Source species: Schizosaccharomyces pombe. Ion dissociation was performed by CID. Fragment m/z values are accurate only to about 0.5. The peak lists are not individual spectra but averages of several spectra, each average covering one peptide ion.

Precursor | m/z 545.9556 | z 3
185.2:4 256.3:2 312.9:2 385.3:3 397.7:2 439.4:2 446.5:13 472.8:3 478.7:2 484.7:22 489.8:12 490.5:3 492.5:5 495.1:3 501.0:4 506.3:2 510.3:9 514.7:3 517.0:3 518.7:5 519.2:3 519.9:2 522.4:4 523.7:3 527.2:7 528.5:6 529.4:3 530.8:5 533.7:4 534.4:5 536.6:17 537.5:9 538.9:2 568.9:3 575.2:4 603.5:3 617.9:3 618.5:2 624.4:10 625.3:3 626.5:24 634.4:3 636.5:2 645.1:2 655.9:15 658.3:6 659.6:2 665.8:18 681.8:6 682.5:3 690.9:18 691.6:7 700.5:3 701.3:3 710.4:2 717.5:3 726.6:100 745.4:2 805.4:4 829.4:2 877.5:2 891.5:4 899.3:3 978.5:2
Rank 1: ALAEC(cam)LSPGLPSGVHK
How sure: firm, 99%
Monoisotopic mass: 1634.8450 Da
Bonds covered: 8 of 15
Organism: Schizosaccharomyces pombe
Fragment matches: b2 (185.2), b3 (256.3), b4 (385.3), y8(2+) (397.7), y9(2+) (446.5), y14(3+) (484.7), y10(2+) (489.8), y5-NH3 (510.3), y6 (624.4), y6 13C (625.3), y12(2+) (626.5), b6 (658.3), y13(2+) (690.9), y14(2+) (726.6), y9 (891.5), b9 (899.3), y10 (978.5)